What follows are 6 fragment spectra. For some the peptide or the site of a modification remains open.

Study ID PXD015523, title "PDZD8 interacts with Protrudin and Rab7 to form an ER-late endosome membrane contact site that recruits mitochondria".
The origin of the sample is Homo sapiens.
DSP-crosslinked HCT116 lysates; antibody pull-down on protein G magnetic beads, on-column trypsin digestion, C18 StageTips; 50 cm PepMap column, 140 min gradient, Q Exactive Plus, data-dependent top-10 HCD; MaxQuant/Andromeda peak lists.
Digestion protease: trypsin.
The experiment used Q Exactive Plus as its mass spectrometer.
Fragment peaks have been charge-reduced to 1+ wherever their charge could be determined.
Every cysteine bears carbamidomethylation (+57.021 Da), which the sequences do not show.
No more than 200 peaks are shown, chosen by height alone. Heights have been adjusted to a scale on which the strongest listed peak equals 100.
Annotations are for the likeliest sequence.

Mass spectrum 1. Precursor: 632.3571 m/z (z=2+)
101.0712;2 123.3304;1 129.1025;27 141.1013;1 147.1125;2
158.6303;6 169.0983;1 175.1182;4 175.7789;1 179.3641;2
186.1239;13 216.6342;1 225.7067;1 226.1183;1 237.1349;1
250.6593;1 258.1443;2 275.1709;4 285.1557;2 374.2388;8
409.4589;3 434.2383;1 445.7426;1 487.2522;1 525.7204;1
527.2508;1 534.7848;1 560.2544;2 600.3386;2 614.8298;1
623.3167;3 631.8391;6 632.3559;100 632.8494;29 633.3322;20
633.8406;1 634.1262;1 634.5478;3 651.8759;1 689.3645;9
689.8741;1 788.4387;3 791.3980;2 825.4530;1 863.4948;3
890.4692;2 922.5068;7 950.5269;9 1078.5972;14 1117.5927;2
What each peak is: 101.07 = immonium Q; 129.10 = y1-H2O; 147.11 = y1; 169.10 = b2-NH3; 186.12 = b2; 226.12 = b3-NH3; 258.14 = y2-NH3; 275.17 = y2; 374.24 = y3; 445.74 = b10²⁺; 527.25 = b7-H2O; 632.36 = p²⁺; 791.40 = b9; 863.49 = y8; 890.47 = b10; 950.53 = y9; 1078.60 = y11; 1117.59 = b12
Assignment: GKGASGSFVVVQK
P(correct): 99%
Alternative assignments: -
Mods: none | Calculated mass: 1262.6983 Da | Share of listed intensity explained: 62% | From protein: Heterochromatin protein 1-binding protein 3 (HP1BP3, Q5SSJ5) | Residues: 221-233 | Neutral mass: 1262.700 Da | Order not fixed by the main ion series: G1-K2, G3-A4, G6-V9

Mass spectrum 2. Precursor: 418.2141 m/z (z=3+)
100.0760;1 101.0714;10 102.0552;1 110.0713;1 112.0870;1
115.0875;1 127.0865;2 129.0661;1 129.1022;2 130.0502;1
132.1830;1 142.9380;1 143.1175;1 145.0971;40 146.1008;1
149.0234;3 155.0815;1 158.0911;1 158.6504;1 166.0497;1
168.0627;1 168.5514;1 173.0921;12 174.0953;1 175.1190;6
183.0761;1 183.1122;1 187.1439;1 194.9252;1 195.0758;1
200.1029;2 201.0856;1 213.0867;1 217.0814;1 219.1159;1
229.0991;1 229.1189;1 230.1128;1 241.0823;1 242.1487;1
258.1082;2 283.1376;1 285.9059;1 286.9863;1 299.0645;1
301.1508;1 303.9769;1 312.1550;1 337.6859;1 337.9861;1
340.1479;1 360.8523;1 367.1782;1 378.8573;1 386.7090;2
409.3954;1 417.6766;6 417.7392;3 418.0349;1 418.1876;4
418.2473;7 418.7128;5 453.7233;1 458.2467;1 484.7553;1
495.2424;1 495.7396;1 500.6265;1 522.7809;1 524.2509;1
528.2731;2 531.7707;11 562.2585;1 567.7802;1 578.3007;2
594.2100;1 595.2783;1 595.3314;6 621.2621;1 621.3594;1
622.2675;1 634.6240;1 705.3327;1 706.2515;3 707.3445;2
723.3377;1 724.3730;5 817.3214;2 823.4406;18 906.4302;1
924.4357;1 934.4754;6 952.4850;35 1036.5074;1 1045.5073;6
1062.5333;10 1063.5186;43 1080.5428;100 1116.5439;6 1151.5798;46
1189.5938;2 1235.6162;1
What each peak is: 101.07 = immonium Q; 102.06 = immonium E; 112.09 = immonium R-NH3; 145.10 = a2; 146.10 = a2 13C; 155.08 = b2-H2O; 158.09 = y1-NH3; 173.09 = b2; 174.10 = b2 13C; 175.12 = y1; 200.10 = internal AQ; 229.12 = internal EV; 230.11 = internal QE-CO; 258.11 = internal QE; 283.14 = b3-H2O; 301.15 = b3; 360.85 = y8³⁺; 531.77 = y8-H2O²⁺; 567.78 = y9-NH3²⁺; 578.30 = y4-NH3; 595.33 = y4; 707.34 = y5-NH3; 724.37 = y5; 823.44 = y6; 934.48 = y7-H2O; 952.49 = y7; 1062.53 = y8-H2O; 1063.52 = y8-NH3; 1080.54 = y8; 1151.58 = y9
Assignment: TAQEVETYRR
P(correct): 99%
Alternative assignments: -
Mods: none | Calculated mass: 1251.6208 Da | Share of listed intensity explained: 81% | From protein: Probable ATP-dependent RNA helicase DDX5 (DDX5, P17844) | Residues: 69-78 | Neutral mass: 1251.620 Da | Order not fixed by the main ion series: T7-R9

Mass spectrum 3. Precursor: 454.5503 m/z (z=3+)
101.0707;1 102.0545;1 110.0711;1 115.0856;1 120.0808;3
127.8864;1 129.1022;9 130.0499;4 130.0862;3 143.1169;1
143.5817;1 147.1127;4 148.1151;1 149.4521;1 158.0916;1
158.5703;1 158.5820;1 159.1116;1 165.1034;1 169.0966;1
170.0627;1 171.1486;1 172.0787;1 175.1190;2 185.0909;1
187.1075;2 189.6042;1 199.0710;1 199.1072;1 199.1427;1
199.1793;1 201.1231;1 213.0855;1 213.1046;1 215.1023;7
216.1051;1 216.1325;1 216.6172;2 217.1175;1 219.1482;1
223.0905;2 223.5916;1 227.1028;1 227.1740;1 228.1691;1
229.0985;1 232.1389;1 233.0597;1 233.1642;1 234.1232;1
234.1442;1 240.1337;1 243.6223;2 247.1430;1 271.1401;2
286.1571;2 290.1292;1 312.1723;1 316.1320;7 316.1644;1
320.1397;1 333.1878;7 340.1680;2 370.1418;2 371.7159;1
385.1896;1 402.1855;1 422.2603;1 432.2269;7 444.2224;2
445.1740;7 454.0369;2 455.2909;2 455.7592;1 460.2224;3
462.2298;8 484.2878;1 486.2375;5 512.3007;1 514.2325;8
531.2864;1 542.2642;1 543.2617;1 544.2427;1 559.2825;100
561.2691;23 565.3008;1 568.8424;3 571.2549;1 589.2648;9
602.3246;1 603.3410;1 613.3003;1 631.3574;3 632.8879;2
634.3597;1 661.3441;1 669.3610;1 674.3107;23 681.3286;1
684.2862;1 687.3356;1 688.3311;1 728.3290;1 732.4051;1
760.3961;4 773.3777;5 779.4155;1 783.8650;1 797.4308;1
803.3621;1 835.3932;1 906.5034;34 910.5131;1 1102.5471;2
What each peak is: 101.07 = immonium Q; 102.05 = immonium E; 158.09 = y1-NH3; 158.58 = y3-NH3²⁺; 175.12 = y1; 185.09 = internal PD-CO; 199.11 = internal EP-CO; 201.12 = internal LS; 213.09 = internal PD; 213.10 = b2-H2O; 227.10 = internal EP; 316.16 = y3-NH3; 333.19 = y3; 402.19 = y7²⁺; 542.26 = b5-NH3; 559.28 = b5; 674.31 = y6; 688.33 = b6; 803.36 = y7
Assignment: MVLSQEEPDSAR
P(correct): 80%
Alternative assignments: -
Neutral mass: 1360.629 Da

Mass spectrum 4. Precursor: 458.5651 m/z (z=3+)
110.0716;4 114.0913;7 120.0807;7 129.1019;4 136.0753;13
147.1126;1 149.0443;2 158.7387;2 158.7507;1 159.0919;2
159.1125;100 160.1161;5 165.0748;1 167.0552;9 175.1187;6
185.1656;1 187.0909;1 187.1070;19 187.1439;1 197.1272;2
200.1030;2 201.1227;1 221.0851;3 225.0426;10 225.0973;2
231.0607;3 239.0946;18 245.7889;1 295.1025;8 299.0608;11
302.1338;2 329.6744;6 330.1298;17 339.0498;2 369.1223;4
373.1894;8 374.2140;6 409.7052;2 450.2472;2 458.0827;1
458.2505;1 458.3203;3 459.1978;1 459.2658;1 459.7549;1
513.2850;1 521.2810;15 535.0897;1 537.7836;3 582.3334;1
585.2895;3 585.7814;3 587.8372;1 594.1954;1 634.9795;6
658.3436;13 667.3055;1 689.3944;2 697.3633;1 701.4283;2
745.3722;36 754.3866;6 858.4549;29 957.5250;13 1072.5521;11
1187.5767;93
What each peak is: 110.07 = immonium H; 120.08 = immonium F; 159.11 = a2; 160.12 = a2 13C; 175.12 = y1; 187.11 = b2; 200.10 = internal AQ; 201.12 = internal LS; 225.10 = internal SH; 231.06 = internal DD; 302.13 = b3; 329.67 = y5²⁺; 330.13 = internal VDD; 373.19 = y6²⁺; 374.21 = y3; 521.28 = y4; 585.29 = y10-H2O²⁺; 585.78 = y10-NH3²⁺; 658.34 = y5; 745.37 = y6; 858.45 = y7; 957.53 = y8; 1072.55 = y9; 1187.58 = y10
Assignment: SVDDVLSHFAQR
P(correct): 99%
Alternative assignments: -
Mods: none | Calculated mass: 1372.6735 Da | Share of listed intensity explained: 73% | From protein: Dynein axonemal assembly factor 5 (DNAAF5, Q86Y56) | Residues: 242-253 | Neutral mass: 1372.673 Da | Order not fixed by the main ion series: S1-V2, A10-Q11

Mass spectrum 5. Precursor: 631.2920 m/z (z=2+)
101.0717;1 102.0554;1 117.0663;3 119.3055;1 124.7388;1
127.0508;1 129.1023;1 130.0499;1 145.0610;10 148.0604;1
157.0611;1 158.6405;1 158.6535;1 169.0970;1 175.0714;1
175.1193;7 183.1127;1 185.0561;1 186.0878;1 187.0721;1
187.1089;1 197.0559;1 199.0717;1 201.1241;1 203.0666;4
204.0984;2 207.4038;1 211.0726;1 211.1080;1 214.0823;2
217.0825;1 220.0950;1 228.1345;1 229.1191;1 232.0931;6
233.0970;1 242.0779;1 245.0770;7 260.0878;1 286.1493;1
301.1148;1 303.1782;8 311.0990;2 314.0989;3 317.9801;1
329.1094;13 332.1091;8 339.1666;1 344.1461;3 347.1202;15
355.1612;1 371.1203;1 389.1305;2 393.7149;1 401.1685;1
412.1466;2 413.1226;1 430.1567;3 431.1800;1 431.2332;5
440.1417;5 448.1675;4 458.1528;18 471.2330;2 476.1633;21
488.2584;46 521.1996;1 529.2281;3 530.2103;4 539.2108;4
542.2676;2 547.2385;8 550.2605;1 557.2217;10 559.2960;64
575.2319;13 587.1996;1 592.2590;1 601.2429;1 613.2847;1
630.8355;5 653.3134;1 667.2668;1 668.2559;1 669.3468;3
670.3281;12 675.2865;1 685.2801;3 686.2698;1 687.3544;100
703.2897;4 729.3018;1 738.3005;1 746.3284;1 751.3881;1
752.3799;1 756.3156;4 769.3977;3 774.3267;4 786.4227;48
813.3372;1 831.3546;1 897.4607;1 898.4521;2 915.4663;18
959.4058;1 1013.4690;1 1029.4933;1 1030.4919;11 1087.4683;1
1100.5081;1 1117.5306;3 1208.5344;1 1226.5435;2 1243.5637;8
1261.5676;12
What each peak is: 101.07 = immonium Q; 175.12 = y1; 186.09 = internal GAG; 286.15 = y2-NH3; 303.18 = y2; 431.23 = y4; 471.23 = y5-NH3; 488.26 = y5; 542.27 = y6-NH3; 559.30 = y6; 685.28 = b6-H2O; 686.27 = b6-NH3; 703.29 = b6; 746.33 = a7; 756.32 = b7-H2O; 774.33 = b7; 813.34 = b8-H2O; 831.35 = b8; 959.41 = b10; 1087.47 = b11
Assignment: MCDPAKAGAGQR
P(correct): 60%
Alternative assignments: MCDPAKGAAGQR (10%)
Neutral mass: 1260.569 Da

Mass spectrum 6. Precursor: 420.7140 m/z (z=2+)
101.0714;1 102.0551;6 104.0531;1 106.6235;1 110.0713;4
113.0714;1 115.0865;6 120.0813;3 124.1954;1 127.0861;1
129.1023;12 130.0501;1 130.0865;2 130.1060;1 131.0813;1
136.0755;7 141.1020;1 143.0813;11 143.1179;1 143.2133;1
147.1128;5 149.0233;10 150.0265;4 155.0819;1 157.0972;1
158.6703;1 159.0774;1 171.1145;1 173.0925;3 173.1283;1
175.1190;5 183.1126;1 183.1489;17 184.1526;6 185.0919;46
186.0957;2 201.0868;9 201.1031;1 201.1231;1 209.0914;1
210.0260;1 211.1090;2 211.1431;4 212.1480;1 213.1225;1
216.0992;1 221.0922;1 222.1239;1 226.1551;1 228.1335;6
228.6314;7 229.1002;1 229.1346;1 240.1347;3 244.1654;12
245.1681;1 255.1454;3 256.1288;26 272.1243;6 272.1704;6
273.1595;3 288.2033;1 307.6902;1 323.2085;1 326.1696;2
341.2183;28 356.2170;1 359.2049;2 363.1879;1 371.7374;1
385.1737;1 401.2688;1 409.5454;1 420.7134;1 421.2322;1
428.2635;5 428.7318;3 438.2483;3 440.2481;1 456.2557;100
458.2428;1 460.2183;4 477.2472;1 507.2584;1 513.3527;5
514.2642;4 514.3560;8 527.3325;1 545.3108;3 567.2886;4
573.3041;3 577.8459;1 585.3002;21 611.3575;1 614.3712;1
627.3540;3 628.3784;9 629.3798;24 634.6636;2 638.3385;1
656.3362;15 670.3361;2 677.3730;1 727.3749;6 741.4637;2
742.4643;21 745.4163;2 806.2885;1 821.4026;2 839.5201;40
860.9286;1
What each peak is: 102.06 = immonium E; 115.09 = internal AA-CO; 143.08 = internal AA; 157.10 = a2; 173.09 = internal AE-CO; 175.12 = y1; 185.09 = b2; 186.10 = b2 13C; 201.09 = internal AE; 228.13 = a3; 228.63 = y4²⁺; 229.13 = y4²⁺ 13C; 255.15 = y2-NH3; 256.13 = b3; 272.12 = internal AAE; 272.17 = y2; 359.20 = y3; 385.17 = b4; 420.71 = p²⁺; 438.25 = y4-H2O; 456.26 = y4; 567.29 = y5-H2O; 585.30 = y5; 656.34 = y6; 727.37 = y7
Assignment: [Acetyl]-AAAEPSPR
P(correct): 99%
Alternative assignments: -
Mods: acetylation on the N-terminus | Calculated mass: 839.4137 Da | Share of listed intensity explained: 50% | From protein: Pyrroline-5-carboxylate reductase 3 (PYCR3, Q53H96) | Residues: 2-9 | Neutral mass: 839.413 Da | Order not fixed by the main ion series: none